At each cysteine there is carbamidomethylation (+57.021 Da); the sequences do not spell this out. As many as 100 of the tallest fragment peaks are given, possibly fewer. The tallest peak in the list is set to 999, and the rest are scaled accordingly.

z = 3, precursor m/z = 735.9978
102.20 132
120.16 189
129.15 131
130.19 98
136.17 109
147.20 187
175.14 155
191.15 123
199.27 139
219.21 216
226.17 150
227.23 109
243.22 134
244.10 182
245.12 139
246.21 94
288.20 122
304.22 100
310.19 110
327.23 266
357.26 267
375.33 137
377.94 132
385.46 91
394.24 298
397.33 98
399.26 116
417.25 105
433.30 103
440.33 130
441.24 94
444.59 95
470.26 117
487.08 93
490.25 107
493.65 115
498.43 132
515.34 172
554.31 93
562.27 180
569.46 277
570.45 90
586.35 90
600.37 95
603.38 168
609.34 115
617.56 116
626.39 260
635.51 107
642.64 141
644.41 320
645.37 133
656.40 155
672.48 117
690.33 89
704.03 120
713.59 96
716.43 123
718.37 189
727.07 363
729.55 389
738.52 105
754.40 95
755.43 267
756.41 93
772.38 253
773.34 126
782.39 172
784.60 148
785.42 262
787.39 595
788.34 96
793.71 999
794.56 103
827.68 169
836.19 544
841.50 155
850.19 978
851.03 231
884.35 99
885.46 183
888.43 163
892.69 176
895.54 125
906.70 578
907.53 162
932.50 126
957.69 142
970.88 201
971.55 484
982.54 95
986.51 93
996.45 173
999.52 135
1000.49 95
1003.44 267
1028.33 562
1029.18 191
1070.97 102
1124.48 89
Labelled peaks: 175.14 y1, 304.22 y2, 433.30 y3, 562.27 y4, 690.33 y5, 787.39 y6, 490.25 b4, 603.38 b5, 716.43 b6, 971.55 y17-18^2+, 755.43 b7-18, 219.21 a2, 888.43 y7 or b8, 1003.44 y8 or b9, 120.16 Imm-F, 756.41 b7-18 M+1, 788.34 y6 M+1
Match: VFNELIGDDEADTPQEEER
Confidence: 0.99
Also possible: nothing close
Modified residues: none
Elemental formula: C92H140N24O39
Bonds covered: 9 of 18
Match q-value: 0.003
Order not shown by the fragments: V1-E4, G7-T13

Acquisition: Conditions of this sample: organism: Salmonella enterica serovar Typhimurium; material: cells; medium: M9CA medium with glucose. Cleaved with trypsin. For these measurements the instrument was Orbitrap Fusion Lumos. Fragments were measured at unit resolution, so match them within 0.5 m/z.